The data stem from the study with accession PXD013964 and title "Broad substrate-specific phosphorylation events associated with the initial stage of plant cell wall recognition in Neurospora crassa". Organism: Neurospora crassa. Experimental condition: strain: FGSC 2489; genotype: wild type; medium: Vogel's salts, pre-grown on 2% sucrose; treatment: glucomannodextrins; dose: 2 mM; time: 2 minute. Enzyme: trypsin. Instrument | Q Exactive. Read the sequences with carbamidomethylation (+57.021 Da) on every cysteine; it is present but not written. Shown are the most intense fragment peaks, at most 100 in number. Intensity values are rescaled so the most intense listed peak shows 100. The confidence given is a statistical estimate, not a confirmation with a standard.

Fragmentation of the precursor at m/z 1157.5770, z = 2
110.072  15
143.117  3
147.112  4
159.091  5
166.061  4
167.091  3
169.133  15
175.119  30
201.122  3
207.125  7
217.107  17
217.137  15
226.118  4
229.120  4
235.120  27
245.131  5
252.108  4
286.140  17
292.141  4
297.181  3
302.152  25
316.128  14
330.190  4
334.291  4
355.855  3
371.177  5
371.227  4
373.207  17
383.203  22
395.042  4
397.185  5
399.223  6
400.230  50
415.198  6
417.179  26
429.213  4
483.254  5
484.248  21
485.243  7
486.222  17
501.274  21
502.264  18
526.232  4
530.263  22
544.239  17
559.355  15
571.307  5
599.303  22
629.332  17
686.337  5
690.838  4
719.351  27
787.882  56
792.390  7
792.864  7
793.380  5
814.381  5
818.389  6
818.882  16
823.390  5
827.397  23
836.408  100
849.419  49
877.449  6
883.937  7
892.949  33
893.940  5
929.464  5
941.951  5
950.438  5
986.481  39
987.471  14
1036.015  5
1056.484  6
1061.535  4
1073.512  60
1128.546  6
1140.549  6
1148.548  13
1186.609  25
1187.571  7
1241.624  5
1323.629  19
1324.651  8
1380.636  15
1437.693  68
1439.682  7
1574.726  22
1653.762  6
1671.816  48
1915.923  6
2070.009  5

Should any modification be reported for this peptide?
No modification to report.

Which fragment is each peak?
{"imm(H)": 110.072, "y(1)+": 175.119, "int LS": 201.122, "int PH-CO": 207.125, "a(2)+": 217.137, "int PQ": 226.118, "int PH": 235.120, "b(2)+": 245.131, "int HGG": 252.108, "int GLD": 286.140, "int PHG": 292.141, "b(3)+": 302.152, "y(3)-NH3+": 383.203, "int GLDL": 399.223, "y(3)+": 400.230, "int MGLD": 417.179, "y(4)-NH3+": 484.248, "int PHGGH": 486.222, "y(4)+": 501.274, "a(5)+": 502.264, "b(5)+": 530.263, "int PHGGHL": 599.303, "y(5)+": 629.332, "y(12)++": 690.838, "y(13)++": 719.351, "y(14)++": 787.882, "y(6)+": 792.390, "y(15)-H2O++": 827.397, "y(15)++": 836.408, "y(7)+": 849.419, "b(8)+": 877.449, "y(16)-H2O++": 883.937, "y(16)++": 892.949, "y(17)-NH3++": 941.951, "y(8)+": 986.481, "y(9)-NH3+": 1056.484, "b(20)-H2O++": 1061.535, "y(9)+": 1073.512, "b(11)+": 1128.546, "y(10)+": 1186.609, "b(12)+": 1241.624, "y(11)+": 1323.629, "y(13)+": 1437.693, "y(14)+": 1574.726, "y(15)+": 1671.816, "y(19)+": 2070.009}

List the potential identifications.
LMGLDLPHGGHLSHGYQTPQR
Match confidence: 0.99

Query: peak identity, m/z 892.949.
Ion: y(16)++. m/z: 892.949. Corresponds to the last 16 residues (LPHGGHLSHGYQTPQR), charge 2+.

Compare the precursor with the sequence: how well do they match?
Computed m/z 1157.5791, giving -1.8 ppm error.

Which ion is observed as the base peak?
The peak at m/z 836.408 is the ion y(15)++, which here means the last 15 residues (PHGGHLSHGYQTPQR), charge 2+.

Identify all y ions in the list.
y1, y3, y4, y5, y6, y7, y8, y9, y10, y11, y12, y13, y14, y15, y16 and y19.